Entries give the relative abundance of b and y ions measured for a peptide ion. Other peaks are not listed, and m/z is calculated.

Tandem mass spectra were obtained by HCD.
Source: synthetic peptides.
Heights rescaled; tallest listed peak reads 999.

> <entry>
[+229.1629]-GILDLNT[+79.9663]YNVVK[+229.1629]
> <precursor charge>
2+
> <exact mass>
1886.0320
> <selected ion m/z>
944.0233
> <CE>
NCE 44
287.192 ... 529 (b1)
376.276 ... 649 (y1)
400.276 ... 480 (b2)
475.344 ... 320 (y2)
513.360 ... 210 (b3)
574.413 ... 110 (y3)
628.387 ... 999 (b4)
688.456 ... 90 (y4)
741.471 ... 150 (b5)
851.519 ... 80 (y5)
855.514 ... 150 (b6)

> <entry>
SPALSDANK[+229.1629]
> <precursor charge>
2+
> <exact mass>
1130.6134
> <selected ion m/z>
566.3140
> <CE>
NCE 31
185.092 ... 240 (b2)
256.129 ... 699 (b3)
369.213 ... 180 (b4)
376.276 ... 140 (y1)
490.319 ... 230 (y2)
522.798 ... 220 (y8^2+)
561.356 ... 360 (y3)
642.309 ... 40 (b7)
676.383 ... 420 (y4)
763.415 ... 999 (y5)
876.499 ... 300 (y6)
947.536 ... 190 (y7)

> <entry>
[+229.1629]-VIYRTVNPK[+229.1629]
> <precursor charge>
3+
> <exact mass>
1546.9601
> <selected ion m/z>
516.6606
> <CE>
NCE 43
237.168 ... 140 (y2^2+)
329.239 ... 370 (b1)
376.276 ... 549 (y1)
381.247 ... 130 (b4^2+)
431.771 ... 30 (b5^2+)
442.323 ... 480 (b2)
473.328 ... 999 (y2)
481.305 ... 40 (b6^2+)
538.327 ... 100 (b7^2+)
553.830 ... 50 (y7^2+)
586.853 ... 20 (b8^2+)
587.371 ... 200 (y3)
605.386 ... 190 (b3)
610.372 ... 150 (y8^2+)
686.440 ... 60 (y4)
761.487 ... 20 (b4)
787.488 ... 60 (y5)
961.603 ... 20 (b6)
1075.646 ... 40 (b7)

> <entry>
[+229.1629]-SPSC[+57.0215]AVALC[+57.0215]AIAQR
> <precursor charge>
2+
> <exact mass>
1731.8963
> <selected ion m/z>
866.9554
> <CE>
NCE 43
175.119 ... 949 (y1)
303.178 ... 160 (y2)
317.202 ... 999 (b1)
374.215 ... 210 (y3)
487.299 ... 100 (y4)
501.287 ... 180 (b3)
660.332 ... 30 (y12^2+)
661.318 ... 410 (b4)
718.366 ... 140 (y6)
732.355 ... 919 (b5)
831.423 ... 569 (b6)
902.488 ... 739 (y8)
1001.556 ... 120 (y9)
1015.544 ... 150 (b8)
1072.593 ... 70 (y10)
1175.575 ... 40 (b9)
1232.624 ... 70 (y11)
1246.612 ... 30 (b10)
1319.656 ... 70 (y12)
1416.709 ... 150 (y13)

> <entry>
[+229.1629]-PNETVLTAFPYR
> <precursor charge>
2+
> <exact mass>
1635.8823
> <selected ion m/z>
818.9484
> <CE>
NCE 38
175.119 ... 999 (y1)
435.235 ... 420 (y3)
441.266 ... 200 (b2)
483.774 ... 280 (y8^2+)
570.308 ... 420 (b3)
582.303 ... 190 (y4)
653.341 ... 220 (y5)
671.356 ... 410 (b4)
770.425 ... 679 (b5)
867.472 ... 130 (y7)
883.509 ... 370 (b6)
966.541 ... 290 (y8)
984.556 ... 280 (b7)
1055.593 ... 350 (b8)
1067.588 ... 280 (y9)
1202.662 ... 130 (b9)
1462.778 ... 150 (b11)

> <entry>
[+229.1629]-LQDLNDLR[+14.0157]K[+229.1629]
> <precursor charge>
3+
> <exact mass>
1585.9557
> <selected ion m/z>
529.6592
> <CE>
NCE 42
273.700 ... 20 (y2^2+)
330.242 ... 999 (y3^2+)
343.254 ... 200 (b1)
376.276 ... 400 (y1)
387.755 ... 20 (y4^2+)
471.313 ... 130 (b2)
501.319 ... 140 (y6^2+)
558.832 ... 10 (y7^2+)
586.340 ... 480 (b3)
622.862 ... 30 (y8^2+)
659.477 ... 20 (y3)
699.424 ... 70 (b4)
813.467 ... 40 (b5)
928.494 ... 190 (b6)
1041.578 ... 10 (b7)

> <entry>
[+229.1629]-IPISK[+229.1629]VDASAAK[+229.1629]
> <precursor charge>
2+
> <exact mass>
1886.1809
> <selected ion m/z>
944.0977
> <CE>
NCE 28
343.254 ... 609 (b1)
376.276 ... 150 (y1)
440.307 ... 40 (b2)
447.313 ... 90 (y2)
518.350 ... 50 (y3)
548.878 ... 10 (b6^2+)
553.391 ... 40 (b3)
605.382 ... 60 (y4)
606.392 ... 90 (b7^2+)
640.423 ... 30 (b4)
641.910 ... 10 (b8^2+)
667.906 ... 60 (y9^2+)
676.419 ... 290 (y5)
720.945 ... 20 (b10^2+)
756.464 ... 20 (b11^2+)
772.974 ... 999 (y11^2+)
791.446 ... 110 (y6)
890.514 ... 70 (y7)
997.681 ... 50 (b5)
1096.749 ... 40 (b6)
1211.776 ... 190 (b7)
1247.772 ... 30 (y8)
1282.813 ... 40 (b8)
1334.804 ... 80 (y9)
1369.846 ... 40 (b9)
1440.883 ... 30 (b10)
1447.888 ... 30 (y10)
1511.920 ... 40 (b11)
1544.941 ... 649 (y11)

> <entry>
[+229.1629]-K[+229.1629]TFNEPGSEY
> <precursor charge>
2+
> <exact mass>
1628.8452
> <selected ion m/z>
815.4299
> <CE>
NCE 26
182.081 ... 10 (y1)
539.818 ... 559 (b5^2+)
552.230 ... 539 (y5)
587.428 ... 90 (b1)
588.345 ... 170 (b6^2+)
616.856 ... 190 (b7^2+)
660.372 ... 360 (b8^2+)
681.273 ... 30 (y6)
688.476 ... 30 (b2)
724.893 ... 999 (b9^2+)
835.544 ... 50 (b3)
949.587 ... 120 (b4)
1043.432 ... 10 (y9)
1078.630 ... 519 (b5)
1232.704 ... 30 (b7)
1319.736 ... 30 (b8)

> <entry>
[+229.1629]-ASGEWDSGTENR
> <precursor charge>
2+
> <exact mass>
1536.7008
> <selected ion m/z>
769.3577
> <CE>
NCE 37
175.119 ... 260 (y1)
289.162 ... 410 (y2)
301.207 ... 260 (b1)
388.239 ... 120 (b2)
418.204 ... 30 (y3)
445.261 ... 80 (b3)
519.252 ... 20 (y4)
574.303 ... 400 (b4)
576.274 ... 70 (y5)
663.306 ... 999 (y6)
778.333 ... 80 (y7)
875.410 ... 689 (b6)
962.442 ... 100 (b7)
964.412 ... 160 (y8)
1019.463 ... 100 (b8)
1093.454 ... 40 (y9)
1120.511 ... 80 (b9)
1150.476 ... 90 (y10)
1237.508 ... 190 (y11)
1249.553 ... 110 (b10)
1363.596 ... 110 (b11)

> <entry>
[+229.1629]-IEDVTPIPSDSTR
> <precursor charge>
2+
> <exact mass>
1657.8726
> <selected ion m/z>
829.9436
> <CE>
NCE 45
175.119 ... 390 (y1)
276.167 ... 70 (y2)
343.254 ... 210 (b1)
363.199 ... 569 (y3)
472.297 ... 180 (b2)
478.226 ... 40 (y4)
565.258 ... 20 (y5)
587.324 ... 999 (b3)
662.310 ... 160 (y6)
686.392 ... 210 (b4)
775.394 ... 10 (y7)
787.440 ... 150 (b5)
872.447 ... 90 (y8)
884.493 ... 30 (b6)
973.495 ... 20 (y9)
997.577 ... 10 (b7)
1072.563 ... 80 (y10)
1187.590 ... 20 (y11)
1316.633 ... 10 (y12)

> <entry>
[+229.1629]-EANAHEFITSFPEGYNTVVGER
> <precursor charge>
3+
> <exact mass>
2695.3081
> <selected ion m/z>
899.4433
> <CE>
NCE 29
175.119 ... 60 (y1)
359.213 ... 20 (b1)
361.183 ... 40 (y3)
376.698 ... 290 (b5^2+)
430.250 ... 20 (b2)
441.219 ... 999 (b6^2+)
460.251 ... 40 (y4)
514.754 ... 639 (b7^2+)
544.293 ... 70 (b3)
559.320 ... 20 (y5)
571.296 ... 190 (b8^2+)
610.799 ... 50 (y11^2+)
615.330 ... 240 (b4)
621.819 ... 40 (b9^2+)
660.367 ... 20 (y6)
665.335 ... 40 (b10^2+)
752.389 ... 70 (b5)
774.410 ... 40 (y7)
881.431 ... 100 (b6)
937.474 ... 40 (y8)
994.495 ... 140 (y9)
1028.500 ... 60 (b7)
1123.538 ... 70 (y10)
1141.584 ... 40 (b8)
1220.591 ... 679 (y11)
1367.659 ... 100 (y12)
1454.691 ... 120 (y13)
1555.739 ... 150 (y14)
1668.823 ... 40 (y15)
1815.891 ... 30 (y16)